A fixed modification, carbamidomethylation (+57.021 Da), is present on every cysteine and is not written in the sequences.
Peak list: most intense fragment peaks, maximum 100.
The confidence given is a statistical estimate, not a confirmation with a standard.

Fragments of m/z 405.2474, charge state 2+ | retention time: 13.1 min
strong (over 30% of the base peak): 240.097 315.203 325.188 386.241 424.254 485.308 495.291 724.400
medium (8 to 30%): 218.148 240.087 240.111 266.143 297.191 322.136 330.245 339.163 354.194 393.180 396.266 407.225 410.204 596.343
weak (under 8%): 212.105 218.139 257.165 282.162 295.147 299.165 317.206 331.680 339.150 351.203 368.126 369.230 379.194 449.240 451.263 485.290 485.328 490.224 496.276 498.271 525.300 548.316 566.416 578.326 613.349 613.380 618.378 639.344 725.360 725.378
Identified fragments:
y2: 218.148
a3: 297.191
y3: 315.203
b3: 325.188
y4: 386.241
b4-17: 407.225
b4: 424.254
y5: 485.308
b5: 495.291
y6-17: 596.343
Rank 1: LT(-h2o)QVAPAK (highly likely, 85%)
Modifications: dehydration on T2 | Share of listed intensity explained: 49% | Organism: Caulobacter vibrioides | Neutral mass: 808.480 Da

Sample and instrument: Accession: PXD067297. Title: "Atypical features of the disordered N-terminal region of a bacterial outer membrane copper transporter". Origin (species): Caulobacter vibrioides NA1000. The protease used was trypsin. Instrument = timsTOF Pro.